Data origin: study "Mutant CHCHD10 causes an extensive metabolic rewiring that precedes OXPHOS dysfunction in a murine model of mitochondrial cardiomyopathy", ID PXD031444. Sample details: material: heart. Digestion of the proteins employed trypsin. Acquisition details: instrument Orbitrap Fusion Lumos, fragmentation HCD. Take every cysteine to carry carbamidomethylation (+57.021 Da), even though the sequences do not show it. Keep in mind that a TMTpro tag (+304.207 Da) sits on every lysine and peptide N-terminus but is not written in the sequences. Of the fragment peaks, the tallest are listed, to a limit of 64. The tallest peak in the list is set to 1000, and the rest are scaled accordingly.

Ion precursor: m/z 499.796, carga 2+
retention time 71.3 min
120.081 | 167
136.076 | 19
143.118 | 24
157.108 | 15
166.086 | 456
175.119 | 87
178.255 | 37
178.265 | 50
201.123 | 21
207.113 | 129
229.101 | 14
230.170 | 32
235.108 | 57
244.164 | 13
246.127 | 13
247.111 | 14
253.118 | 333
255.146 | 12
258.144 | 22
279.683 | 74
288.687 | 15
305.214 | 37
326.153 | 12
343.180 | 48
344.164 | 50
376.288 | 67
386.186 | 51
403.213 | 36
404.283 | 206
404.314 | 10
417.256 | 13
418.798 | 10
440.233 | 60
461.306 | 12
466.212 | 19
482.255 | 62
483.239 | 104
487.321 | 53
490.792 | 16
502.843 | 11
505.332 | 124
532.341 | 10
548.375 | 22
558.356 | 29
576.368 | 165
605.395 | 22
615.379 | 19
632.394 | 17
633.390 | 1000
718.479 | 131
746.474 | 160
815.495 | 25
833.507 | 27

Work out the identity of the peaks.
- imm(F), 120.081
- y1, 166.086
- int IS, 201.123
- y2-H2O, 235.108
- y2, 253.118
- int GIS, 258.144
- whole tag, 305.214
- a1, 376.288
- b1, 404.283
- b2-H2O, 487.321
- prec-H2O²⁺, 490.792
- b2, 505.332
- a3, 548.375
- b3-H2O, 558.356
- b3, 576.368
- a4, 605.395
- b4-H2O, 615.379
- b4, 633.390
- a5, 718.479
- b5, 746.474
- b6-H2O, 815.495
- b6, 833.507

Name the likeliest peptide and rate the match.
VTAGISF
How sure: near certain